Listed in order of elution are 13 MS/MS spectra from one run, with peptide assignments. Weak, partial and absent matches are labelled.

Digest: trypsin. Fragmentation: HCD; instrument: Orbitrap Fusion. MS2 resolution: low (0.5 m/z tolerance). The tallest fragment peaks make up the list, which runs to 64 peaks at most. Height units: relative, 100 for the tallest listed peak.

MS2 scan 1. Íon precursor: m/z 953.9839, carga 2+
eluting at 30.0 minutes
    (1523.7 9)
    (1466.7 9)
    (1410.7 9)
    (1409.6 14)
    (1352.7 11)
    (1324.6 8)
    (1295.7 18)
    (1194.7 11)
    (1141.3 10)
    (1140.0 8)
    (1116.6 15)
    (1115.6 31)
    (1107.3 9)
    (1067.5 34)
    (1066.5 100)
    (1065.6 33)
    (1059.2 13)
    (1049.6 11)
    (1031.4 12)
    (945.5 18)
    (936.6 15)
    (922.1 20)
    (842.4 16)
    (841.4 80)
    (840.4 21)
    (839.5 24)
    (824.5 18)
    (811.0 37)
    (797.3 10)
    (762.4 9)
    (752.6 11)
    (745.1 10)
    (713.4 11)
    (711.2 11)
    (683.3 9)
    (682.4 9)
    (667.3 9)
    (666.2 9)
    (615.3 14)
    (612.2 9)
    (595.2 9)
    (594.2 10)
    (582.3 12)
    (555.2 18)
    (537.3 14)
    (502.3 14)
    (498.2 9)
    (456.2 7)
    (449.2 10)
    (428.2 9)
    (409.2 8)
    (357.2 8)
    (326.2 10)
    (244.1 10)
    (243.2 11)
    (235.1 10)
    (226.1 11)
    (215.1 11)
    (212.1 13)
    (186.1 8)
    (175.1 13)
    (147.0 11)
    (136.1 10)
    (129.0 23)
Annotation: 129.0 -> y1-H2O; 147.0 -> y1; 212.1 -> b3-H2O; 357.2 -> b10++; 498.2 -> b7; 502.3 -> y4; 537.3 -> b8-H2O; 555.2 -> b8; 594.2 -> b9-H2O; 612.2 -> b9; 615.3 -> y5; 713.4 -> b10; 762.4 -> y15++; 811.0 -> y16++; 839.5 -> y17++; 841.4 -> y7; 842.4 -> y7 13C; 1049.6 -> y9-NH3; 1066.5 -> y9; 1067.5 -> y9 13C; 1194.7 -> y10; 1295.7 -> y11; 1352.7 -> y12; 1409.6 -> y13; 1410.7 -> y13 13C; 1466.7 -> y14; 1523.7 -> y15
ID: ASAGPGGGGTQPQPQ(+0.98)LNQLK (prob. 75%) / ASAGPGGGGTQPQ(+0.98)PQLNQLK (prob. 15%) / ASAGPGGGGTQ(+0.98)PQPQLNQLK (prob. 5%)
The doubt is over which residue is modified.
Protein: Probable ATP-dependent RNA helicase DDX6 (Ddx6, P54823); Residues: 27-46; Neutral mass: 1905.953 Da

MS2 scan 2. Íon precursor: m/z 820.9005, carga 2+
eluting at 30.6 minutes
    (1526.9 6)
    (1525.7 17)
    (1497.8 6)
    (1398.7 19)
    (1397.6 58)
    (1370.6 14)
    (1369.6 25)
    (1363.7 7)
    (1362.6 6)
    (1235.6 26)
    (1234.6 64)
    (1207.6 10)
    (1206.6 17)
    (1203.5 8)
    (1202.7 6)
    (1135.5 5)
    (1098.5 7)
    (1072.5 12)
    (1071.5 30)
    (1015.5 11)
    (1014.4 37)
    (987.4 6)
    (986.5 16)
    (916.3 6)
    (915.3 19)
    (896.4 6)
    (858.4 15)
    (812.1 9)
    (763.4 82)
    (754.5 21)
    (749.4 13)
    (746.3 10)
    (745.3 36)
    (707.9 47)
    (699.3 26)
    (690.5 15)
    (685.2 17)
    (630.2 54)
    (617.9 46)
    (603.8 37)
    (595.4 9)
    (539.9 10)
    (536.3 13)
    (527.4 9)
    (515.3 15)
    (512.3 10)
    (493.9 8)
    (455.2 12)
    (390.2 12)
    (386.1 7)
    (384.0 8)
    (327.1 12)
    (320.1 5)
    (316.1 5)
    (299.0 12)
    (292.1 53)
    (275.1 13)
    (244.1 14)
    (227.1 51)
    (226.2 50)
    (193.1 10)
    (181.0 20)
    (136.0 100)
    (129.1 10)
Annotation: 136.0 -> imm(Y); 226.2 -> y2-H2O; 244.1 -> y2; 386.1 -> b3; 390.2 -> y3-NH3; 515.3 -> b4; 536.3 -> b10++; 617.9 -> b11++; 630.2 -> b5; 699.3 -> b12++; 745.3 -> b6; 746.3 -> b6 13C; 763.4 -> b13++; 812.1 -> precursor-H2O++; 858.4 -> b7; 896.4 -> y8; 915.3 -> b8; 916.3 -> b8 13C; 986.5 -> a9; 1014.4 -> b9; 1015.5 -> b9 13C; 1071.5 -> b10; 1072.5 -> b10 13C; 1234.6 -> b11; 1235.6 -> b11 13C; 1369.6 -> a12; 1397.6 -> b12; 1398.7 -> b12 13C; 1497.8 -> a13; 1525.7 -> b13; 1526.9 -> b13 13C
ID: TRKEN(+0.98)DLGVGYYQP (prob. 98%)
Cleavages seen: 11 of 13; Neutral mass: 1639.786 Da

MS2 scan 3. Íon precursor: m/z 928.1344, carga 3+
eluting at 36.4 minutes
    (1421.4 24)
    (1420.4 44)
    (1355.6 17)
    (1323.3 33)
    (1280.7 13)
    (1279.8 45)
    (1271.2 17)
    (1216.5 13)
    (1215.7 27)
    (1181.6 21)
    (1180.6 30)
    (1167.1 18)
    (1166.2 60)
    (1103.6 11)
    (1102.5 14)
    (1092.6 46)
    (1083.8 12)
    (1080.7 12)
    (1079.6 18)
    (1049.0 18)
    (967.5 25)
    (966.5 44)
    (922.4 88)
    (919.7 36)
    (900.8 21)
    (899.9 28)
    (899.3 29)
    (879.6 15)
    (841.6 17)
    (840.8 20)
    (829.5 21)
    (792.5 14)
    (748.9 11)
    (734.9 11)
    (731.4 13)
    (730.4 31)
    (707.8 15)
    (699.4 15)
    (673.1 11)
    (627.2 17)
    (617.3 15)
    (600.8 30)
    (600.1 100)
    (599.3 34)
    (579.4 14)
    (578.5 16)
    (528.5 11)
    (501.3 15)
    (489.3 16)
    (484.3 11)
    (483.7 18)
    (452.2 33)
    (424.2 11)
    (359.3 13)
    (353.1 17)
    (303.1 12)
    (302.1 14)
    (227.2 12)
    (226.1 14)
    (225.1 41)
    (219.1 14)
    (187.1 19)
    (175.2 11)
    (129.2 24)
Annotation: 225.1 -> b2; 303.1 -> y2; 353.1 -> b3; 424.2 -> a4; 452.2 -> b4; 483.7 -> y8++; 489.3 -> y4; 599.3 -> b5; 617.3 -> y5; 707.8 -> b13-H2O++; 730.4 -> y6; 731.4 -> y6 13C; 829.5 -> y7; 840.8 -> y15++; 879.6 -> b24+++; 899.9 -> b17-H2O++; 922.4 -> precursor-H2O+++; 966.5 -> y8; 967.5 -> y8 13C; 1049.0 -> y19++; 1079.6 -> y9; 1080.7 -> y9 13C; 1083.8 -> b20++ or y20-H2O++; 1092.6 -> y20++; 1102.5 -> b10; 1103.6 -> b10 13C; 1166.2 -> y21++; 1180.6 -> y10; 1181.6 -> y10 13C; 1215.7 -> y22++; 1279.8 -> y11 or y23++; 1323.3 -> y24++
ID: HSQVFSTAEDNQ(+0.98)SAVTIHVLQGERK (prob. 55%) / HSQVFSTAEDN(+0.98)QSAVTIHVLQGERK (prob. 30%)
The doubt is over which residue is modified.
Neutral mass: 2781.381 Da

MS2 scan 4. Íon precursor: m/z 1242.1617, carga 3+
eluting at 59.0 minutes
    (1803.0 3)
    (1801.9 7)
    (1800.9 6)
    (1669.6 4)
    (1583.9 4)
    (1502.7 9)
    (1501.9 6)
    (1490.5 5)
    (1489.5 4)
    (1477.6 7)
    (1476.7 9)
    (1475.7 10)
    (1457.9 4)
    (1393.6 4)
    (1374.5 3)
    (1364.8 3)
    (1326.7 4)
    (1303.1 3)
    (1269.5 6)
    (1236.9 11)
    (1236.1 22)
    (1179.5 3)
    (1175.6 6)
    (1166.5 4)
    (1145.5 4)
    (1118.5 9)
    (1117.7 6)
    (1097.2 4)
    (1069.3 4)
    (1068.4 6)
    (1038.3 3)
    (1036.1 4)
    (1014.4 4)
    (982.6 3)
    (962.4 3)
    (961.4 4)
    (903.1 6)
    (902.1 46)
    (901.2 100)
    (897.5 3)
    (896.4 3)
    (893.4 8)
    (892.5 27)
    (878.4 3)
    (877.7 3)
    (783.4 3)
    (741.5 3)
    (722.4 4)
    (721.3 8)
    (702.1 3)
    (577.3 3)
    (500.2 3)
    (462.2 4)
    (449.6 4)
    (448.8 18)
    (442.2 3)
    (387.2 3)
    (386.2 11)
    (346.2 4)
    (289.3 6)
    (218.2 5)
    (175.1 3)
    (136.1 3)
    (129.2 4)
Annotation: 129.2 -> a1; 175.1 -> y1; 386.2 -> b4; 387.2 -> b4 13C; 448.8 -> y7++; 462.2 -> y3; 577.3 -> y4; 721.3 -> b7; 722.4 -> b7 13C; 783.4 -> y13++; 878.4 -> y7-H2O; 896.4 -> y7; 982.6 -> y26+++; 1036.1 -> y18++; 1038.3 -> b11-NH3; 1117.7 -> y19++; 1374.5 -> b14; 1489.5 -> b15; 1490.5 -> b15 13C; 1501.9 -> y27++
ID: RGGDGYDGGYGGFDDYGGYNNYGYGNDGFDDRMR with an M+2 precursor (prob. 65%) / RGGDGYDGGYGGFDDYGGYNN(+0.98)YGYGNDGFDDRMR with an M+1 precursor (prob. 10%) / RGGDGYDGGYGGFDDYGGYN(+0.98)NYGYGNDGFDDRMR with an M+1 precursor (prob. 5%) / RGGDGYDGGYGGFDDYGGYNNYGYGN(+0.98)DGFDDRMR with an M+1 precursor (prob. 5%)
The 1 Da shift has two readings: isotope or deamidation.
Protein: Heterogeneous nuclear ribonucleoprotein H3 (Hnrnph3, D3Z3N4); Residues: 138-171; Neutral mass: 3723.463 Da (M+2 peak)

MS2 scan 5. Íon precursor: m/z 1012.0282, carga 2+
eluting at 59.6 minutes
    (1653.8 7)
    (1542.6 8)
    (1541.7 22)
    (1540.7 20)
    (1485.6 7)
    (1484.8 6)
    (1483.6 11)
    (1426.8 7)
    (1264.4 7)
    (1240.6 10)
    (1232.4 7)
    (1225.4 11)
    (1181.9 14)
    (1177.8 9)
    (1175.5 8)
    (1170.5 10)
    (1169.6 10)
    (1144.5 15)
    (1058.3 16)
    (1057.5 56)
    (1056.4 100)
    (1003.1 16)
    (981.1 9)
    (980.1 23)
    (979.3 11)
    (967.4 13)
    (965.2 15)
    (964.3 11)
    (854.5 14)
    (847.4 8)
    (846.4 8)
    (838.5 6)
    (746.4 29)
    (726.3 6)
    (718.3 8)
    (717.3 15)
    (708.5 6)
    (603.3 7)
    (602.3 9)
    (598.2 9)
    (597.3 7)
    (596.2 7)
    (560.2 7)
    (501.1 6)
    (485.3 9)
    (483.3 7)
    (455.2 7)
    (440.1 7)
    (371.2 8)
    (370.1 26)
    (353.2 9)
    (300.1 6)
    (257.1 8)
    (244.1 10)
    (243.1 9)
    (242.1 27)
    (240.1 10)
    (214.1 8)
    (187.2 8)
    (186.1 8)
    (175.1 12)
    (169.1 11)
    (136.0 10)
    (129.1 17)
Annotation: 214.1 -> a2; 242.1 -> b2; 353.2 -> b3-NH3; 370.1 -> b3; 371.2 -> b3 13C; 455.2 -> a4; 483.3 -> b4; 597.3 -> b6; 717.3 -> y6; 718.3 -> y6 13C; 846.4 -> y7; 854.5 -> b9; 967.4 -> b10; 1003.1 -> precursor-H2O++; 1056.4 -> y9; 1057.5 -> y9 13C; 1169.6 -> y10; 1240.6 -> y11; 1426.8 -> y13; 1483.6 -> y14; 1484.8 -> y14 13C; 1540.7 -> y15; 1541.7 -> y15 13C; 1653.8 -> y16
ID: LQQLGGGEAIPLEGREENI (prob. 98%)
Cleavages seen: 10 of 18; Neutral mass: 2022.042 Da

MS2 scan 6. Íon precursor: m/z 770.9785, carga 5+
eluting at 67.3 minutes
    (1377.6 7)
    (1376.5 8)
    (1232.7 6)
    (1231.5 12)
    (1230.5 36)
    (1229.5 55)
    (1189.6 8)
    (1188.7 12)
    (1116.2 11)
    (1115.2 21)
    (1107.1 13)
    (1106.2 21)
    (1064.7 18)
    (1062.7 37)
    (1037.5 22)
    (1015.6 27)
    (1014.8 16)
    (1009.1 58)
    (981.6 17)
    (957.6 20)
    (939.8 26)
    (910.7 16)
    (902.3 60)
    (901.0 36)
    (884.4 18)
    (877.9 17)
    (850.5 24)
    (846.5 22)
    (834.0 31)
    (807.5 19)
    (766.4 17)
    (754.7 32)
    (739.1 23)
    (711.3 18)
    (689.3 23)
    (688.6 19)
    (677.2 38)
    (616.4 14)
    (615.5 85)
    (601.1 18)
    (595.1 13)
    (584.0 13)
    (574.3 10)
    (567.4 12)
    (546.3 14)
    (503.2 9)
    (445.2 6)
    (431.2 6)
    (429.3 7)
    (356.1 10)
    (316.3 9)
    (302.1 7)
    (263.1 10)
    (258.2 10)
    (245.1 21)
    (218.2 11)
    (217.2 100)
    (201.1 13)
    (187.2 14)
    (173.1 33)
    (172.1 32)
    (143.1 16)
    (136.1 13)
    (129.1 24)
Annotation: 129.1 -> y1-H2O; 136.1 -> imm(Y); 217.2 -> a2; 245.1 -> b2; 356.1 -> y3-H2O or y6++; 503.2 -> y4; 546.3 -> b5; 574.3 -> y5; 615.5 -> y10++; 711.3 -> y6; 846.5 -> y14++; 902.3 -> y23+++; 1229.5 -> y10; 1230.5 -> y10 13C; 1376.5 -> y11; 1377.6 -> y11 13C
ID: MIPGFEDGIKGHKAGEEFTIDVTFPEEYHAENLK with an M+2 precursor (prob. 90%)
Cleavages seen: 9 of 33; Neutral mass: 3849.856 Da (M+2 peak)

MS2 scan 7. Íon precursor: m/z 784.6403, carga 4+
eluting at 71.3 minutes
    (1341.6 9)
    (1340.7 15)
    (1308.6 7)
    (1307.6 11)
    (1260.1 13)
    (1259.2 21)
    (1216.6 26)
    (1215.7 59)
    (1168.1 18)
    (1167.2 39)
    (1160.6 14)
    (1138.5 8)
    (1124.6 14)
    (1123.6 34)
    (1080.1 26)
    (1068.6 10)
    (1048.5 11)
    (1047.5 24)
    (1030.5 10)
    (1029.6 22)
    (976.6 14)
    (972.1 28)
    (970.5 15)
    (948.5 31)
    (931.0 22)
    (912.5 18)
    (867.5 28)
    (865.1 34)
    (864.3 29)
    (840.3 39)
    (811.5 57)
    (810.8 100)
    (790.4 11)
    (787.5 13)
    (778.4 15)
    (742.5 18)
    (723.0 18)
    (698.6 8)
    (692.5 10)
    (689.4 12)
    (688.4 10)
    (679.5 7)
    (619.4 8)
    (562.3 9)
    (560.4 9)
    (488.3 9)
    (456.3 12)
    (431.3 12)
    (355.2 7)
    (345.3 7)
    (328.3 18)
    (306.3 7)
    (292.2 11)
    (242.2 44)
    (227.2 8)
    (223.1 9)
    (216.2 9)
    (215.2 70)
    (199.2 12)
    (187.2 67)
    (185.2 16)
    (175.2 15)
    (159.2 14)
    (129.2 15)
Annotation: 159.2 -> imm(W); 175.2 -> y1; 187.2 -> a2; 215.2 -> b2; 328.3 -> b3; 345.3 -> y6++; 431.3 -> y4; 456.3 -> b4; 560.4 -> y5; 619.4 -> b5; 688.4 -> b6-H2O; 689.4 -> y6; 723.0 -> y13++; 790.4 -> y7; 810.8 -> y22+++; 864.3 -> y15++; 948.5 -> y9; 972.1 -> y17++; 1029.6 -> y18++ or y10-H2O; 1047.5 -> y10; 1048.5 -> y10 13C; 1080.1 -> y19++; 1123.6 -> y20++; 1160.6 -> y11; 1167.2 -> y21++; 1215.7 -> y22++; 1259.2 -> y23++; 1307.6 -> y12; 1308.6 -> y12 13C; 1340.7 -> y24++
ID: TLLQYSPSSTN(+0.98)SQPWHFIVASTEEGKAR (prob. 80%) / TLLQYSPSSTNSQ(+0.98)PWHFIVASTEEGKAR (prob. 15%)
The doubt is over which residue is modified.
Neutral mass: 3134.532 Da

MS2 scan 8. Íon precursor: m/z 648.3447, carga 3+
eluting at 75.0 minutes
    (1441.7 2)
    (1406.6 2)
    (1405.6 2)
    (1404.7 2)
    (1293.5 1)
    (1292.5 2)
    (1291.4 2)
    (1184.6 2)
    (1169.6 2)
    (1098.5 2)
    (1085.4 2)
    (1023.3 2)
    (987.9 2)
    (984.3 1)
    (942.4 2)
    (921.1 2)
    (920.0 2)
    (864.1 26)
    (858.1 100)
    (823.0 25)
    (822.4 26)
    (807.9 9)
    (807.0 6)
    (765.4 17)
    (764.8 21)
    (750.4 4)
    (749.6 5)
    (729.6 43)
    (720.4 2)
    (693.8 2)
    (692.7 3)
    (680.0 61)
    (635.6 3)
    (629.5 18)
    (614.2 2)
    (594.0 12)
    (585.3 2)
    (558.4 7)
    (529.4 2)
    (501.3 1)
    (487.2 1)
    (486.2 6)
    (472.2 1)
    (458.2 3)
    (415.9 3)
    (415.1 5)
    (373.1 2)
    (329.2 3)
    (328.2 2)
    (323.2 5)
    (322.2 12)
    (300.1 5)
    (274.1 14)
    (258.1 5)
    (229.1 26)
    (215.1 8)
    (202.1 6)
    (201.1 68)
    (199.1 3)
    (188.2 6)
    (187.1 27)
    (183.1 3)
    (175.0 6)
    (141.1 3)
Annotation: no ion series assigned
ID: unidentified
Neutral mass: 1942.012 Da

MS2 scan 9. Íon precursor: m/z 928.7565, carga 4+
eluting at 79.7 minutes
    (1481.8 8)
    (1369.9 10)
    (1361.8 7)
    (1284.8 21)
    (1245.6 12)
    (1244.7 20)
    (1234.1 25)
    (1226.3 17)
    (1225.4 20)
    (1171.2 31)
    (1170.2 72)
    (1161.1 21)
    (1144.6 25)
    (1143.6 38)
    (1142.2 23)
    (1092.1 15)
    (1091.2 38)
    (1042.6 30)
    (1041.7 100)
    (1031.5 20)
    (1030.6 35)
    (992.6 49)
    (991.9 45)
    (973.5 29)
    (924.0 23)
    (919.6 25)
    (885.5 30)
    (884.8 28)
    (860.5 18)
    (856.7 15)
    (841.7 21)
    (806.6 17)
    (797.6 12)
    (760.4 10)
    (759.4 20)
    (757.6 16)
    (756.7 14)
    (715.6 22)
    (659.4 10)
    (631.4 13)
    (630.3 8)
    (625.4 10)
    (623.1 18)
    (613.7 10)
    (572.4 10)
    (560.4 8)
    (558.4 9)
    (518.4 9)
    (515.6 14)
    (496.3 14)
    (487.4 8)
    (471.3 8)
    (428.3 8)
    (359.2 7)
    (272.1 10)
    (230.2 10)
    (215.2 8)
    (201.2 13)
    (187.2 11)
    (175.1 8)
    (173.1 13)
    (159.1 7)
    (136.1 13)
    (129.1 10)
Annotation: 129.1 -> y1-H2O; 173.1 -> a2; 201.2 -> b2; 359.2 -> y3; 496.3 -> y4; 625.4 -> y5; 841.7 -> y15++; 884.8 -> y16++; 973.5 -> b27+++; 991.9 -> y18++; 1041.7 -> y19++; 1091.2 -> y20++; 1161.1 -> y22-H2O++; 1170.2 -> y22++; 1234.1 -> y23++; 1284.8 -> y24++; 1369.9 -> y26++; 1481.8 -> y13
ID: SLFK(+43.01)LQTLGLTQGTVVTISAEGEDEQKAVEHLVK (prob. 75%)
Neutral mass: 3710.997 Da

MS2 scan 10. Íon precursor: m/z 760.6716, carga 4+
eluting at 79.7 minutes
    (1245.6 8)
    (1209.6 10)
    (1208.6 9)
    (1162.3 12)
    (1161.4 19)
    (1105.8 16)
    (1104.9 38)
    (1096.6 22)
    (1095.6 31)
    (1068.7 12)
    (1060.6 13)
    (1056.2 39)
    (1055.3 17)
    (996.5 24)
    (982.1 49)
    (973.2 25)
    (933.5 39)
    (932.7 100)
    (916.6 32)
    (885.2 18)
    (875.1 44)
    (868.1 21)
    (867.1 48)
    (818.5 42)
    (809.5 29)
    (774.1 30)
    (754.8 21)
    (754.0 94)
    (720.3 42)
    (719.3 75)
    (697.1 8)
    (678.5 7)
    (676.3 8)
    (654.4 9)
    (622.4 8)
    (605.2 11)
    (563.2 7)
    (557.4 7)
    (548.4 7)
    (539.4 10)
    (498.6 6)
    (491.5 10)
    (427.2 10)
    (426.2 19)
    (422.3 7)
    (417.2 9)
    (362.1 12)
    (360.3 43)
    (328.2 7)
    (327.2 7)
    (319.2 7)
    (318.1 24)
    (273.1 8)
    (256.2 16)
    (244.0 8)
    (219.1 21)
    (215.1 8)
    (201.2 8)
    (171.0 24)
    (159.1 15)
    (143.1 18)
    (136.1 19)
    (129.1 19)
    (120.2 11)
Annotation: no ion series assigned
ID: unassigned
Neutral mass: 3038.657 Da

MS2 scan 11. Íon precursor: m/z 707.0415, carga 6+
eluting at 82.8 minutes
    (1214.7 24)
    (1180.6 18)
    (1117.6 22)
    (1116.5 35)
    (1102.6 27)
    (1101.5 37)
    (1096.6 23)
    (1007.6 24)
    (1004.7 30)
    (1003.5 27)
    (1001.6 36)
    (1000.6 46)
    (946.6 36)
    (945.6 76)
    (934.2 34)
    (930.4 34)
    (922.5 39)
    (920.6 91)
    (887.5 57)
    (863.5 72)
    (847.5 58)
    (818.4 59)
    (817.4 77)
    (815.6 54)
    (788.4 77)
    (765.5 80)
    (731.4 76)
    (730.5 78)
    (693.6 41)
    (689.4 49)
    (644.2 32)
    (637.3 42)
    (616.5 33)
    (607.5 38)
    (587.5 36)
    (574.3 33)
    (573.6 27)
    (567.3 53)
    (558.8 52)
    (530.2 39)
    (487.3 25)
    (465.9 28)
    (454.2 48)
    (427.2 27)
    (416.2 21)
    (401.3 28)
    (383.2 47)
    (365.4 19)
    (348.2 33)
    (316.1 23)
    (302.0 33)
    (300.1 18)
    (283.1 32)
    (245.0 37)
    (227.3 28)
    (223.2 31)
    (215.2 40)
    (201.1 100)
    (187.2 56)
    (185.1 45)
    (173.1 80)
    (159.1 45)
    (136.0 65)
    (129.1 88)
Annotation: 136.0 -> imm(Y); 159.1 -> imm(W); 187.2 -> a2; 215.2 -> b2; 300.1 -> a3; 383.2 -> y3; 427.2 -> b4; 454.2 -> y4; 465.9 -> y8++; 567.3 -> y5; 587.5 -> b10++; 730.5 -> y6; 817.4 -> y7; 930.4 -> y8; 1007.6 -> b27+++; 1116.5 -> y10; 1117.6 -> y10 13C; 1180.6 -> b20++
ID: ITLVDRNHSHLWKPLLHEVATGSLDEGVDALSYLAHAR with an M+3 precursor (prob. 45%) / ITLVDRN(+0.98)HSHLWKPLLHEVATGSLDEGVDALSYLAHAR with an M+2 precursor (prob. 45%)
The 1 Da shift has two readings: isotope or deamidation.
Neutral mass: 4236.205 Da (M+3 peak)

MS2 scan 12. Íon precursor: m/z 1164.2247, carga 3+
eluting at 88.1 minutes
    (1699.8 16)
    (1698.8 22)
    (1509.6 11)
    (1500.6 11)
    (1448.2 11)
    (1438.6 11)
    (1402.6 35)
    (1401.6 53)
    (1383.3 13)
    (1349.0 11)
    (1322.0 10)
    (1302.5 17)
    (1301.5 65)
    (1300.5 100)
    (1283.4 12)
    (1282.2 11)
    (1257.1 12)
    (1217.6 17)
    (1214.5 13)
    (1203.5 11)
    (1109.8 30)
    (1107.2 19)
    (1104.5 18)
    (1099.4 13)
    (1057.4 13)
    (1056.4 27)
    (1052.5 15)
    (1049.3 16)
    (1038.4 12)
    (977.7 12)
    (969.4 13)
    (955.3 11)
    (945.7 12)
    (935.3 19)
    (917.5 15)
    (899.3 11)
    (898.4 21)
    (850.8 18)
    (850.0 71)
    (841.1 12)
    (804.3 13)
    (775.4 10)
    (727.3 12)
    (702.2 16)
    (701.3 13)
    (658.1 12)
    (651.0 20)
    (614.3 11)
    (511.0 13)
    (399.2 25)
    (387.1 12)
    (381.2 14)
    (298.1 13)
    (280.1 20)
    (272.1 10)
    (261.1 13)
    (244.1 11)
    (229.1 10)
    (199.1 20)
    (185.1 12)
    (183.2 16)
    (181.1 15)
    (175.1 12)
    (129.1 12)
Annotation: 129.1 -> y1-H2O; 175.1 -> a2; 244.1 -> y2-NH3; 261.1 -> y2; 387.1 -> b4-H2O; 651.0 -> y12++; 701.3 -> y13++; 850.0 -> y16++; 898.4 -> y8; 899.3 -> y8 13C; 955.3 -> y18++; 969.4 -> y9; 1038.4 -> y10-H2O; 1056.4 -> y10; 1057.4 -> y10 13C; 1099.4 -> y21++; 1203.5 -> y11; 1217.6 -> b23++; 1300.5 -> y12; 1301.5 -> y12 13C; 1401.6 -> y13; 1402.6 -> y13 13C; 1438.6 -> a14; 1500.6 -> y14; 1698.8 -> y16; 1699.8 -> y16 13C
ID: TTTTASM(+15.99)QINLNSSDPLPTVTPFSASNADSYNK with an M+1 precursor (prob. 55%) / TTTTASMQINLNSSDP(+15.99)LPTVTPFSASNADSYNK with an M+1 precursor (prob. 25%)
The doubt is over which residue is modified.
Neutral mass: 3489.652 Da (M+1 peak)

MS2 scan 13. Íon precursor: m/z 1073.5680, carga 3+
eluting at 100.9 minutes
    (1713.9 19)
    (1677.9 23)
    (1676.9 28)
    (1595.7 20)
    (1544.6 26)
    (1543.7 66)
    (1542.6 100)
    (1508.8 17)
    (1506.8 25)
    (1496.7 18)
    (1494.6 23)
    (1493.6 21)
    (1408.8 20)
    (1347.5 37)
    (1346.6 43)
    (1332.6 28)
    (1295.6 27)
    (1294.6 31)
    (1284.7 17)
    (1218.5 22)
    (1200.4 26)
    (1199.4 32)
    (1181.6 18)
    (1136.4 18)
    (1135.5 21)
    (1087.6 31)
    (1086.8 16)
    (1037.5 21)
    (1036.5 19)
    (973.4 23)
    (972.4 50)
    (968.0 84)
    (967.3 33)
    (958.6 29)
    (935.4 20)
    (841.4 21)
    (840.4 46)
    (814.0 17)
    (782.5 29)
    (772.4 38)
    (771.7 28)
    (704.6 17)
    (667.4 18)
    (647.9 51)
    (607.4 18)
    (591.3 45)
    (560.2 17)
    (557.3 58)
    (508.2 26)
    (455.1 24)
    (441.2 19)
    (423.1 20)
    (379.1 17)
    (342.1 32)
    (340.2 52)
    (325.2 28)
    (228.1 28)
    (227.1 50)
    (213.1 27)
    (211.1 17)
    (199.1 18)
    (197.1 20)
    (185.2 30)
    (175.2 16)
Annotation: 175.2 -> y1; 199.1 -> a2 or b3++; 227.1 -> b2; 508.2 -> b4-H2O; 557.3 -> y5; 591.3 -> b9++; 647.9 -> b10++; 704.6 -> b11++; 772.4 -> y14++; 782.5 -> b13++; 840.4 -> b6; 841.4 -> b6 13C; 972.4 -> y9; 973.4 -> y9 13C; 1087.6 -> y10; 1181.6 -> b9; 1218.5 -> y11; 1294.6 -> b10; 1295.6 -> b10 13C; 1332.6 -> y12; 1496.7 -> y26++; 1506.8 -> b12; 1542.6 -> y14; 1543.7 -> y14 13C; 1676.9 -> b14; 1677.9 -> b14 13C
ID: LLK(+42.01)EWQPDEIIVGLPLNMDGTEQPLTAR (prob. 30%)
Neutral mass: 3217.682 Da